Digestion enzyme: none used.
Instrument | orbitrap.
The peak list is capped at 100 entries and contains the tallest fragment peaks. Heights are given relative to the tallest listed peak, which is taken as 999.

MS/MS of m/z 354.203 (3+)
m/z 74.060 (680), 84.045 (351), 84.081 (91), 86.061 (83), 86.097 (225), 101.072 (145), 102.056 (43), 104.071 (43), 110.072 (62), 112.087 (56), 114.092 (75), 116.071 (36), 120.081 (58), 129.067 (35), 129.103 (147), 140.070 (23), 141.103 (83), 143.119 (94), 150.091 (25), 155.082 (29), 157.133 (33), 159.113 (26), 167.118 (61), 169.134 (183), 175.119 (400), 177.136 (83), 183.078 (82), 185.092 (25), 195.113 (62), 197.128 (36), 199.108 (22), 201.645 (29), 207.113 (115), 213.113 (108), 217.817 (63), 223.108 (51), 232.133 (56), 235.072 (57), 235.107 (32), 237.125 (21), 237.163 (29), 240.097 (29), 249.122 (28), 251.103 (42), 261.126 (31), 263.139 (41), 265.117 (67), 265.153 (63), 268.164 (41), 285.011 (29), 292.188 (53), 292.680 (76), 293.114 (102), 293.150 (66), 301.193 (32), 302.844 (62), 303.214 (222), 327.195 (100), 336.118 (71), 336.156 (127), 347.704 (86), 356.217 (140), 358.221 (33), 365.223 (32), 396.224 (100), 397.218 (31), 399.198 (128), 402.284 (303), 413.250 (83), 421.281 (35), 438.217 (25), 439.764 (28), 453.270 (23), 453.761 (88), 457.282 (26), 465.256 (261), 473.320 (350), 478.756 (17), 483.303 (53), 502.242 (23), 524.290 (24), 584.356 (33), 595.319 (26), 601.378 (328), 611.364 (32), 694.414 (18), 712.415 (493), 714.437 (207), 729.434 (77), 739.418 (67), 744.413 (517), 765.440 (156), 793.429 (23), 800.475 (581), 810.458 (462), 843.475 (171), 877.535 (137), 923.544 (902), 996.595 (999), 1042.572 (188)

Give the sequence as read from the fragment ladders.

The 3+ precursor at m/z 354.203 corresponds to a neutral mass of 1059.587 Da.

y series, reading in from the C-terminus, initial value water plus a proton (19.018):
y1 175.119: +156.101 = R
y2 303.214: +128.095 = K
y3 402.284: +99.070 = V
y4 473.320: +71.036 = A
y5 601.378: +128.058 = Q
y6 729.434: +128.056 = Q
y7 800.475: +71.041 = A
Subtract the last y ion from the whole peptide (MH+): 260.12 = a gap that may be L/I + M(+15.99), or P + Y (this step gives no order)

That gives {260.12}AQQAVKR; these steps do not settle the rest.

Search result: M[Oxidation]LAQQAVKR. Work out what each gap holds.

The gap of 260.12 is M[Oxidation]L, calculated 260.119.
Its calculated mass is 1059.586 Da, and the precursor gives 1059.587.

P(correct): 0.99
Interpreted peaks:
800.475: y7
712.415: y6-NH3
175.119: y1
84.045: Imm-Q-NH3
473.320: y4
601.378: y5
402.284: y3
86.097: Imm-L/I
303.214: y2
101.072: Imm-Q
399.198: internal AQQA
396.224: b4-CH4SO
84.081: Imm-K-NH3
729.434: y6
292.680: y5-NH3 2+
112.087: Imm-R-NH3
268.164: b3-CH4SO
197.128: b2-CH4SO
584.356: y5-NH3
365.223: y6 2+
301.193: y5 2+
261.126: b2
237.163: y4 2+
201.645: y3 2+
595.319: b6-CH4SO
457.282: y8 2+